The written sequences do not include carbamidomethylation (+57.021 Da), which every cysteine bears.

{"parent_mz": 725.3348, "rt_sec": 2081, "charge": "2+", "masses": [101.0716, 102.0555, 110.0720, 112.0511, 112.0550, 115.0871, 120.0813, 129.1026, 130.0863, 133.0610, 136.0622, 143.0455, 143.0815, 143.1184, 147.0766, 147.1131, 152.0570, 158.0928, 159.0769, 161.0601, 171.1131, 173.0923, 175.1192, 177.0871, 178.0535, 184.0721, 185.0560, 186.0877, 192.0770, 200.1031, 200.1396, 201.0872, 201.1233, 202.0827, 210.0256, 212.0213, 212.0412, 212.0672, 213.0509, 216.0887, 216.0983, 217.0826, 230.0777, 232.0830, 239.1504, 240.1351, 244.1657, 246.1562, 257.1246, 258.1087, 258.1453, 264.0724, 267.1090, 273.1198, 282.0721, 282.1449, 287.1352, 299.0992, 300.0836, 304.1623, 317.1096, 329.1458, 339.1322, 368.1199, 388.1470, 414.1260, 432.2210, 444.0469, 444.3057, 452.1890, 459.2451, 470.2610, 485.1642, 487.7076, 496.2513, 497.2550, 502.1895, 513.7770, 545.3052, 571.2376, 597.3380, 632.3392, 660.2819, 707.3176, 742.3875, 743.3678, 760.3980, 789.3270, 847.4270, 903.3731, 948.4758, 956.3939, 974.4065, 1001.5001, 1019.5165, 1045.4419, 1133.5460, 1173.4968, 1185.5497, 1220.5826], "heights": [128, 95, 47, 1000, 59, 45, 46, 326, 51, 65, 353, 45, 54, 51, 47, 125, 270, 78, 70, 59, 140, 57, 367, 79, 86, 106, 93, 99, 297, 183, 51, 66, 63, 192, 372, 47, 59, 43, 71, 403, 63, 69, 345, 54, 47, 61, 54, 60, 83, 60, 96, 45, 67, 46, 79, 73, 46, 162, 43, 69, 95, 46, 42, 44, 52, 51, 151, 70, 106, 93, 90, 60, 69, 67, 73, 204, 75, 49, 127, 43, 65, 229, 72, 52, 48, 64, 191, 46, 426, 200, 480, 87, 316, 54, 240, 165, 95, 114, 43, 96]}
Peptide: NDSNATSQSLQER
ID confidence: 0.99
Calculated mass: 1448.6492 Da; Intensity explained: 35%; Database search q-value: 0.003; Neutral mass: 1448.655 Da; Peptide ends: one end was not made by the enzyme
Annotated peaks:
101.0716: imm Q
102.0555: imm E
158.0928: y1-NH3
175.1192: y1
202.0827: a2
212.0672: b2-H2O
213.0509: b2-NH3
230.0777: b2
273.1198: int SNA
287.1352: y2-NH3
299.0992: b3-H2O
300.0836: b3-NH3
304.1623: y2
317.1096: b3
388.1470: int DSNA
414.1260: b4-NH3
432.2210: y3
485.1642: b5-NH3
502.1895: b5
545.3052: y4
632.3392: y5
742.3875: y6-H2O
743.3678: y6-NH3
760.3980: y6
847.4270: y7
948.4758: y8
1001.5001: y9-H2O
1019.5165: y9
1133.5460: y10
1220.5826: y11

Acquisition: Digest: trypsin. Instrument used: Q Exactive. Fragmentation used: HCD.